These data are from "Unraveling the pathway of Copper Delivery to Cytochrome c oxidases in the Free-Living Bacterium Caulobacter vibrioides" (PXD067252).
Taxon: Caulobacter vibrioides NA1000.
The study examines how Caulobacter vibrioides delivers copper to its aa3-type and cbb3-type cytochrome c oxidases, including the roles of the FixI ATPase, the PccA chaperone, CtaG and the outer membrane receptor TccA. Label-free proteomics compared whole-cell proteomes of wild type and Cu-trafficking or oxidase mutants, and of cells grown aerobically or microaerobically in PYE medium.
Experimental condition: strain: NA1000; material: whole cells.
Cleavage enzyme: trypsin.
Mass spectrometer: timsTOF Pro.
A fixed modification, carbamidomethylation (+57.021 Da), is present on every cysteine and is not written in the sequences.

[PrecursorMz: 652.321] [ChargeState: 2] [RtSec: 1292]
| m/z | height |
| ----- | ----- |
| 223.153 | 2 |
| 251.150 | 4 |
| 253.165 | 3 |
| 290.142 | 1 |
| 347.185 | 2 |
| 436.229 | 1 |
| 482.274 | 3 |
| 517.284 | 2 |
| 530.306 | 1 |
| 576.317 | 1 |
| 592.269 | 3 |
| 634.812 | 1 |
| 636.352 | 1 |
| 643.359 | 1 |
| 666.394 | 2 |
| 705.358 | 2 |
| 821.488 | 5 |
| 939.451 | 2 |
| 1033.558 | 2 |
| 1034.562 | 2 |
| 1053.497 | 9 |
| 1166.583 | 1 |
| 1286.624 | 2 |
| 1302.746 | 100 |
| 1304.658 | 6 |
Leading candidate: HINAYLGGTSDR
Estimated probability: 99%
Modifications: none
Share of listed intensity explained: 18%
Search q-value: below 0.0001
Protein match: IclR family HTH transcriptional regulator (CCNA_01888, A0A0H3C8F4)
Protein positions: 160-171
Stretches of unproven order: G7-S10, D11-R12
Ion assignments: 290.14 (y2 +DR); 592.27 (y6); 705.36 (y7 +L); 939.45 (y9 +AY); 1053.50 (y10 +N); 1166.58 (y11 +I); 251.15 (b2 +HI); 436.23 (b4 +NA); 347.19 (b3-H2O); 223.15 (a2)